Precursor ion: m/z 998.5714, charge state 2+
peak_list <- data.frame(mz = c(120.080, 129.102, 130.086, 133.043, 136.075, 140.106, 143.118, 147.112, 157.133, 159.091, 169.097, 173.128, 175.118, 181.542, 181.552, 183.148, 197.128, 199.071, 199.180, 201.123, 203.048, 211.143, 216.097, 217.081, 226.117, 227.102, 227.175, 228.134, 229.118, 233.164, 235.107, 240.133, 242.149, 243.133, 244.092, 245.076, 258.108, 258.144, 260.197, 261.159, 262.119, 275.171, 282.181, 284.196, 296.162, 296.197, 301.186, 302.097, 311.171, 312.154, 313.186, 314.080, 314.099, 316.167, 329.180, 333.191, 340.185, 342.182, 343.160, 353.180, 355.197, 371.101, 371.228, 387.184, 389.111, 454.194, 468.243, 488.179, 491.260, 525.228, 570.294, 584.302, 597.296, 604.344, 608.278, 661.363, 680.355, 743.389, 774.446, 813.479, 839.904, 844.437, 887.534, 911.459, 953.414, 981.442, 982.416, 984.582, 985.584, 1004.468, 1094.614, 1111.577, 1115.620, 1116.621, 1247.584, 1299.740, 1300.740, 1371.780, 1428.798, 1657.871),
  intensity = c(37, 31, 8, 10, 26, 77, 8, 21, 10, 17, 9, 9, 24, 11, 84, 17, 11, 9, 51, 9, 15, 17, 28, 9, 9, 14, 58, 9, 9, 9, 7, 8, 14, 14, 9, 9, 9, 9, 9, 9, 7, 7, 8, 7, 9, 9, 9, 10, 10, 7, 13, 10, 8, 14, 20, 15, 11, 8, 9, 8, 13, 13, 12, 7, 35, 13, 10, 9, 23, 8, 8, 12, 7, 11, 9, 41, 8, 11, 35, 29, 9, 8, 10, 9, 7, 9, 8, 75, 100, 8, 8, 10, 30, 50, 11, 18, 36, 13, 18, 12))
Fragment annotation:
147.11: y_1 +K
333.19: y_2 +W
491.26: y_4 +GT
604.34: y_5 +L
661.36: y_6 +G
774.45: y_7 +L
887.53: y_8 +I
984.58: y_9 +P
1115.62: y_10 +M
1300.74: y_11 +K[+57.0215]
1371.78: y_12 +A
1428.80: y_13 +G
227.18: b_2 +LL
129.10: y_1-H2O
130.09: y_1-NH3
316.17: y_2-NH3
199.18: a_2
228.13: int GLG
284.20: int ILG
329.18: int GLGT
342.18: int MPI
159.09: W immonium
Call: LLLNNGAK[+57.0215]MPILGLGTWK (0.90)
Mods: carbamidomethylation on K8
Calculated mass: 1995.1339 Da
Error: -2.8 ppm
Intensity explained: 32%
Backbone bonds with an ion: 13 of 17
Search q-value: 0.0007
Precursor neutral mass: 1995.128 Da
Order taken from the database: L3-N5, G15-T16

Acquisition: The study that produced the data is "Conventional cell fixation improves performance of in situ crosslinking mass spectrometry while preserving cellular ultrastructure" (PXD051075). Species listed for the study: Escherichia coli and Homo sapiens. Recorded for this sample: strain: A549; material: cells; treatment: no fixation; dose: 1 mM labeling reagent; time: 30 min labeling; medium: Ham's F-12K with 10% FBS. Protease used: trypsin. The measurements used Orbitrap Eclipse as the mass spectrometer and HCD for fragmentation.